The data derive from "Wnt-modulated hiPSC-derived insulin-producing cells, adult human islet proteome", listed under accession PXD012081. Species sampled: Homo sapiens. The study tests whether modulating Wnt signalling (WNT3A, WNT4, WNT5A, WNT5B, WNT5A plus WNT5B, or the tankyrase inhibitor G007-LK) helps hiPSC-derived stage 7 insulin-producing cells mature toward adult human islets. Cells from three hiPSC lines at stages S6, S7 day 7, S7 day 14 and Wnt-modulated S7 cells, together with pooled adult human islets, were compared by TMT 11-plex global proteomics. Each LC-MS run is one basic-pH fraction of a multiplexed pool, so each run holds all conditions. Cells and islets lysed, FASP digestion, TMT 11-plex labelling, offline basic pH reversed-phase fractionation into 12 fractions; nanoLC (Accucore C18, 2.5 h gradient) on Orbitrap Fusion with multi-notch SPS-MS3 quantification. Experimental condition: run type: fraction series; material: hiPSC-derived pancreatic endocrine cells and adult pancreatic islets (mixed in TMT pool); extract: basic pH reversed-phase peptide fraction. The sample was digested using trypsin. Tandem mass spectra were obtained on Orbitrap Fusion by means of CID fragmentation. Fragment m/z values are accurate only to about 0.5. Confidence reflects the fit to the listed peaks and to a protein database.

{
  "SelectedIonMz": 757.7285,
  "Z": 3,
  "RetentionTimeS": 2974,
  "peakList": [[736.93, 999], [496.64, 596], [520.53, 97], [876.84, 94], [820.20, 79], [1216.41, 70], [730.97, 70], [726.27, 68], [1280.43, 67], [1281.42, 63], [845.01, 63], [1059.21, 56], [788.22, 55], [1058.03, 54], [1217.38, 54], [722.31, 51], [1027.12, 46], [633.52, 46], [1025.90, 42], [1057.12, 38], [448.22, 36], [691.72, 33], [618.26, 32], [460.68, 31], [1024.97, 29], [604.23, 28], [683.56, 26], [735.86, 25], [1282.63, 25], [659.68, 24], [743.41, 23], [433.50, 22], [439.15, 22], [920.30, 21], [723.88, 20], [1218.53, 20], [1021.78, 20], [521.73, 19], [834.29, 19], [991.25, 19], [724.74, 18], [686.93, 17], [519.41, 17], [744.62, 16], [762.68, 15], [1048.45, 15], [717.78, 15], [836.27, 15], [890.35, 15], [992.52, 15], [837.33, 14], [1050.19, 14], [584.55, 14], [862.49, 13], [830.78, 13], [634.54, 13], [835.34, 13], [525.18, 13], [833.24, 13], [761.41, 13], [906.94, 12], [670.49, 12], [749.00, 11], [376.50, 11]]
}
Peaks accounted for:
y2 433.50
y3 520.53
y4 633.52
b4(2+) 496.64
b7(2+) 691.72
b9(2+) 820.20
b11(2+) 920.30
b10(2+) or b3 876.84
y3 isotope 521.73
y4 isotope 634.54
Candidates:
#1 (tmt)-C(cam)EK(tmt)N(deam)GWM(ox)EQISGK(tmt) (likely)
#2 (tmt)-C(cam)EK(tmt)N(deam)GW(ox)MEQISGK(tmt) (long shot)
Too few site-determining ions to place the modification firmly.
Protein: Heterochromatin protein 1-binding protein 3 (HP1BP3, Q5SSJ5)
Position in protein: 391-403
Species: Homo sapiens
Neutral mass: 2270.164 Da